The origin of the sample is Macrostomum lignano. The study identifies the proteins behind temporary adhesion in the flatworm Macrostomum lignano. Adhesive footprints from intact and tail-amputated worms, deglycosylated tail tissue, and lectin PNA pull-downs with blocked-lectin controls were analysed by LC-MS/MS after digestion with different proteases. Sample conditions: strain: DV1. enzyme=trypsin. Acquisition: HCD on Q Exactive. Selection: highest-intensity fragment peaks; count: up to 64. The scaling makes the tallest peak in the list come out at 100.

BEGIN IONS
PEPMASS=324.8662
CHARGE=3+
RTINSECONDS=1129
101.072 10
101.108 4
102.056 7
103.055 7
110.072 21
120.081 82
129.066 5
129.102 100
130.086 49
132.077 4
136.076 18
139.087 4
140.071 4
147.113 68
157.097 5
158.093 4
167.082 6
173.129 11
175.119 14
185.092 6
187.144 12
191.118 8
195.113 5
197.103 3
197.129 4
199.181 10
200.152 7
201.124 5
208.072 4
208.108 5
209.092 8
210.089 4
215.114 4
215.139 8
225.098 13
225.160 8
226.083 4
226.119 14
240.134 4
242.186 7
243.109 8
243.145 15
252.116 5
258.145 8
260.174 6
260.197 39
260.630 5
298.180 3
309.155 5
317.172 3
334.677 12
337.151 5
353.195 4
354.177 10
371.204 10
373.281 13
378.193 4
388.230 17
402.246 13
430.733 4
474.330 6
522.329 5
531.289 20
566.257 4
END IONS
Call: KNQQTLLK
Match confidence: near certain, 99%
Monoisotopic mass: 971.5764 Da
Precursor error: +0.4 ppm
Backbone bonds with an ion: 6 of 7
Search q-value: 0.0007
Measured neutral mass: 971.577 Da
Annotation: y1-H2O (129.102); y1 (147.113); y1-NH3 (130.086); y2 (260.197); b2 (243.145); b2-NH3 (226.119); y3 (373.281); y3²⁺ (187.144); Imm-Q (101.072); b3 (371.204); b3-NH3 (354.177); y2-H2O (242.186); y4 (474.330); a1 (101.108); b3-H2O (353.195)